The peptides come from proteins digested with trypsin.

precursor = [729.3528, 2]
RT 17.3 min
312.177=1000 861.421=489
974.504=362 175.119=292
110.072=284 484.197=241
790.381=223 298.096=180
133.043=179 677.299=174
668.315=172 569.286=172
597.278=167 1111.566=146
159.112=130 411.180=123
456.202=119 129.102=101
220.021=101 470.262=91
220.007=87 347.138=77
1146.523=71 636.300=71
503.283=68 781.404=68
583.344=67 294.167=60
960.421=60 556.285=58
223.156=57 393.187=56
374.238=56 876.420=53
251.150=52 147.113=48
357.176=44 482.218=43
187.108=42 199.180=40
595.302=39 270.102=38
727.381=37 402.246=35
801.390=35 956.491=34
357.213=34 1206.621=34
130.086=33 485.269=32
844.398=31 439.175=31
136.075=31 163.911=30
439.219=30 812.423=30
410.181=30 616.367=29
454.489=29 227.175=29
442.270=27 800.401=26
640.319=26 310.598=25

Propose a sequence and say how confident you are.
SVC(+57.02)HLALSYDHR (high)

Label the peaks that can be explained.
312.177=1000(y2) 861.421=489(y7)
974.504=362(y8) 175.119=292(y1)
110.072=284(Imm-H) 484.197=241(b4)
790.381=223(y6) 298.096=180(internal-C(+57.02)H)
133.043=179(Imm-C(cam)) 677.299=174(y5)
668.315=172(b6) 569.286=172(a5)
597.278=167(b5) 1111.566=146(y9)
159.112=130(a2) 411.180=123(internal-C(+57.02)HL)
456.202=119(a4) 129.102=101(?)
220.021=101(?) 470.262=91(?)
220.007=87(?) 347.138=77(b3)
1146.523=71(b10) 636.300=71(y10^2)
503.283=68(?) 781.404=68(b7)
583.344=67(?) 294.167=60(y2-H2O)
960.421=60(?) 556.285=58(y9^2)
223.156=57(internal-HL-CO) 393.187=56(?)
374.238=56(?) 876.420=53(?)
251.150=52(internal-HL) 147.113=48(?)
357.176=44(?) 482.218=43(internal-C(+57.02)HLA)
187.108=42(b2) 199.180=40(?)
595.302=39(?) 270.102=38(internal-C(+57.02)H-CO)
727.381=37(?) 402.246=35(?)
801.390=35(?) 956.491=34(y8-H2O)
357.213=34(?) 1206.621=34(?)
130.086=33(?) 485.269=32(?)
844.398=31(y7-NH3) 439.175=31(?)
136.075=31(Imm-Y) 163.911=30(?)
439.219=30(?) 812.423=30(?)
410.181=30(y3-NH3) 616.367=29(?)
454.489=29(?) 227.175=29(?)
442.270=27(?) 800.401=26(?)
640.319=26(a6) 310.598=25(?)

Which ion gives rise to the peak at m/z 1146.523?
The ion at m/z 1146.523 is b10, corresponding to the first 10 residues (SVCHLALSYD), charge 1+.

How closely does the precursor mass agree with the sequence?
A theoretical m/z of 729.3513 puts the error at +2.0 ppm.